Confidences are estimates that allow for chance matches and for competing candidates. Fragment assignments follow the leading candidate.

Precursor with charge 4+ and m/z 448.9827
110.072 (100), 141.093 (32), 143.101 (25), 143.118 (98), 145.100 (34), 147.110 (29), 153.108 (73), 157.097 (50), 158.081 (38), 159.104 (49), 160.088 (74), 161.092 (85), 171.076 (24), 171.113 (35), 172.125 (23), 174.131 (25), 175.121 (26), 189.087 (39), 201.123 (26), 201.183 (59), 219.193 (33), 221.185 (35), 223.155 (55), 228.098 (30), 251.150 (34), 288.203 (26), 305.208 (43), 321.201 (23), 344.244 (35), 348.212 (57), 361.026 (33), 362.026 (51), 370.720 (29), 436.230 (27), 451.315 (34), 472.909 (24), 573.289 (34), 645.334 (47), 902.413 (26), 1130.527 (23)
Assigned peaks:
ion	m/z
y1	175.121
y4	436.230
y5	573.289
y8	902.413
y10	1130.527
immonium H	110.072
Candidates, best first:
* [+304.2054]-TSGLEVDDVHGGFR (fairly high, 90%)
Modified residues: an iTRAQ 8-plex tag on the N-terminus; Molecular formula: C70[13C]7H121N22[15N]O26; Mass error: -2.3 ppm; Bonds covered: 5 of 13; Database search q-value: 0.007; Residues whose order the peaks leave open: T1-L4, E5-V6, D7-V9, G11-F13

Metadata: Taxonomy: Penaeus vannamei. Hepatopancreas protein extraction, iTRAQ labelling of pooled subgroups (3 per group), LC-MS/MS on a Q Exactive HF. Proteins were digested with trypsin. Instrument | Q Exactive HF.